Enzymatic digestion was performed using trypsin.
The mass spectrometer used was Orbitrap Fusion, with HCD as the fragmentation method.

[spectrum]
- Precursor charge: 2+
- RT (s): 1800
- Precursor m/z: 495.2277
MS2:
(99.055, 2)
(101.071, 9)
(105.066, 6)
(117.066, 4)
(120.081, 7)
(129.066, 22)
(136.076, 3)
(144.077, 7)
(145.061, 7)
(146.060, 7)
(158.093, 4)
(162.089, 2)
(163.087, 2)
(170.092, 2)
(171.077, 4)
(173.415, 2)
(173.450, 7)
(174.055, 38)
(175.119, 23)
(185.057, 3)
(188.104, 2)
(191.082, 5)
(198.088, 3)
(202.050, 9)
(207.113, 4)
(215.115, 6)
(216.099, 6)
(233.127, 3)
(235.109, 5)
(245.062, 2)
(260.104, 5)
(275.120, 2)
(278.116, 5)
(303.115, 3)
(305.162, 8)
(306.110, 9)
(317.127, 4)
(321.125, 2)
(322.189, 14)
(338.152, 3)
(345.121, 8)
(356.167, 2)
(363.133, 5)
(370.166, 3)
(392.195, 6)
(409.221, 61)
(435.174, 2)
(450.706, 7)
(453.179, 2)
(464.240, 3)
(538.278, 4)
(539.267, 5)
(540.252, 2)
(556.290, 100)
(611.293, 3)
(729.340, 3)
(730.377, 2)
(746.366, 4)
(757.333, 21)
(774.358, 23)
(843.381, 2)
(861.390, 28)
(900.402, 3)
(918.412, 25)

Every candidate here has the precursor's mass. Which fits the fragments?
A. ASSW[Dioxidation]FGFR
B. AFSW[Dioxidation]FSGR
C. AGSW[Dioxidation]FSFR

C, peptide AGSW[Dioxidation]FSFR. Ion matches (b and y): 3 for A, 2 for B and 9 for C.

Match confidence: high, 90%
Matched peaks: 101.071 a2 | 117.066 int. GS-CO | 120.081 immonium F | 129.066 b2 | 145.061 int. GS | 158.093 y1-NH3 | 175.119 y1 | 188.104 a3 | 198.088 b3-H2O | 207.113 int. FS-CO | 216.099 b3 | 235.109 int. FS | 278.116 int. SW[Dioxidation]-CO | 305.162 y2-NH3 | 306.110 int. SW[Dioxidation] | 322.189 y2 | 345.121 int. GSW[Dioxidation]-H2O | 363.133 int. GSW[Dioxidation] | 392.195 y3-NH3 | 409.221 y3 | 450.706 y7-H2O^2 | 453.179 int. SW[Dioxidation]F | 538.278 y4-H2O | 539.267 y4-NH3 | 556.290 y4 | 757.333 y5-NH3 | 774.358 y5 | 843.381 y6-H2O | 861.390 y6 | 900.402 y7-H2O | 918.412 y7